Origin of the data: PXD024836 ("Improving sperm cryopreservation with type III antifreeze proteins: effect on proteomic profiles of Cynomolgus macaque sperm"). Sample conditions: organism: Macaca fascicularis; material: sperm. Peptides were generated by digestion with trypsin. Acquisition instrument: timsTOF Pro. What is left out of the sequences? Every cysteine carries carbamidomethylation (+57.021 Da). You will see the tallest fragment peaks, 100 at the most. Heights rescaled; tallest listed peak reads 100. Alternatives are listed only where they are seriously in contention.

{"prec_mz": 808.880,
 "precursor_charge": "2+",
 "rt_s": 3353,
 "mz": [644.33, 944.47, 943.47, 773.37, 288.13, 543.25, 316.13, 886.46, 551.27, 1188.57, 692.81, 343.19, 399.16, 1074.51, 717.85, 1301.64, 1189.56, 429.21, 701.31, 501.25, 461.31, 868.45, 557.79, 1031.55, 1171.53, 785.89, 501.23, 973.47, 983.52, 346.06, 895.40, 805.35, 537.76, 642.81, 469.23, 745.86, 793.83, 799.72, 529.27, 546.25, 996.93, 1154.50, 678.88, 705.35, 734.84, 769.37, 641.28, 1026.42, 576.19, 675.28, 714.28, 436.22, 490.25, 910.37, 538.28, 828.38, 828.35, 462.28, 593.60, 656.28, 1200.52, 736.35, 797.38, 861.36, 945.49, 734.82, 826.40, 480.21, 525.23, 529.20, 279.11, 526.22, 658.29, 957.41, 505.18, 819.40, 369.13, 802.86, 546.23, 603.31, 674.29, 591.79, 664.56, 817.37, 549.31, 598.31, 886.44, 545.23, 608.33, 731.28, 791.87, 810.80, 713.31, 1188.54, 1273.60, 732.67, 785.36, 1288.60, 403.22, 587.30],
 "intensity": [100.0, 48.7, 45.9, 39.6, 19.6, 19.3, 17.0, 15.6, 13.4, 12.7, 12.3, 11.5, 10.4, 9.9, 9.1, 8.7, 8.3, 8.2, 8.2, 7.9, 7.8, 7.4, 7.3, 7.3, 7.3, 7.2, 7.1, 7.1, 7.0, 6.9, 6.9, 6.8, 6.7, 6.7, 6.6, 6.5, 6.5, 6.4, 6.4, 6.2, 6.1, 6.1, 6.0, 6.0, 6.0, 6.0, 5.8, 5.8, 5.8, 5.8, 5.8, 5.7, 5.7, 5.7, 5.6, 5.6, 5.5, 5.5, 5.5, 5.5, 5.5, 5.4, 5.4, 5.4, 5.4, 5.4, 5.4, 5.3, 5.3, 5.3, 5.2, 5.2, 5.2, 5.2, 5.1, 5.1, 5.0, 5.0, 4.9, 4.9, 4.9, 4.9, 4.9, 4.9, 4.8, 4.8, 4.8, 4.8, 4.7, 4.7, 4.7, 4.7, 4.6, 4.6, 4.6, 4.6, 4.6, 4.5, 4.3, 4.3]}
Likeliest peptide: EWINMGLEPGSLDR
Chance of being right: 99%
Modifications: none | Cleavages seen: 9 of 13 | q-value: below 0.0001 | Observed mass: 1615.745 Da
Fragment assignments: 288.13 [a2]; 316.13 [b2]; 403.22 [y3]; 429.21 [b3]; 490.25 [y4]; 525.23 [b4-18]; 526.22 [b4-17]; 529.27 [y5-18]; 537.76 [y10^2+]; 543.25 [b4]; 642.81 [y12-17^2+]; 644.33 [y6]; 656.28 [b5-18]; 674.29 [b5]; 713.31 [b6-18]; 714.28 [b6-17]; 773.37 [y7]; 826.40 [b7-18]; 868.45 [y8-18]; 886.46 [y8]; 943.47 [y9]; 944.47 [y9 isotope]; 1074.51 [y10]; 1171.53 [y11-17]; 1188.57 [y11]; 1301.64 [y12]